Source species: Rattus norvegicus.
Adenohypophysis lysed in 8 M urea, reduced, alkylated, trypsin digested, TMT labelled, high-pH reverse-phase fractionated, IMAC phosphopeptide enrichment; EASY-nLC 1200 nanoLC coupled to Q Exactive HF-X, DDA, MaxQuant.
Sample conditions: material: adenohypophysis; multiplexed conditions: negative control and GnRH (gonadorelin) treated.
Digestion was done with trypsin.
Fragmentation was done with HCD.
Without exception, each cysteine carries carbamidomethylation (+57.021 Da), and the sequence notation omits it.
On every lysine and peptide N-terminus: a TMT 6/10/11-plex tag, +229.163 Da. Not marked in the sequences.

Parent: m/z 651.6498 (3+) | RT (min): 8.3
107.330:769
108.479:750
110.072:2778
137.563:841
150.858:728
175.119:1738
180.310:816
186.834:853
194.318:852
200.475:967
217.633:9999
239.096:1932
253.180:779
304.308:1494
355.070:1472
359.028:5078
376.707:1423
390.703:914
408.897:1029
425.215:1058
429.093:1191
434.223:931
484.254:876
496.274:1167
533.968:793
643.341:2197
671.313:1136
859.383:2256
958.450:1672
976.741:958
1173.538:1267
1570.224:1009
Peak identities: y1 +R (175.119), y5 (671.313), y7 +ST (859.383), y8 +V (958.450), y10 +SQ (1173.538), b2 +EH (496.274), b3 +F (643.341), b4++ +H (390.703), b5++ +S (434.223), b5-H2O++ (425.215), imm H (110.072)
Ranking:
* EHFHSQVSTACQHR [almost certain]
Modified residues: only the fixed ones | Formula: C79[13C]4H126N27[15N]O25S | Precursor mass error: +0.1 ppm | Share of listed intensity explained: 33% | Bonds covered: 8 of 13 | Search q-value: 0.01 | Protein: RAB36, member RAS oncogene family (Rab36, A0ABK0L3X9) | Protein's organism: Rattus norvegicus | Order not shown by the fragments: E1-H2, S8-T9, A10-H13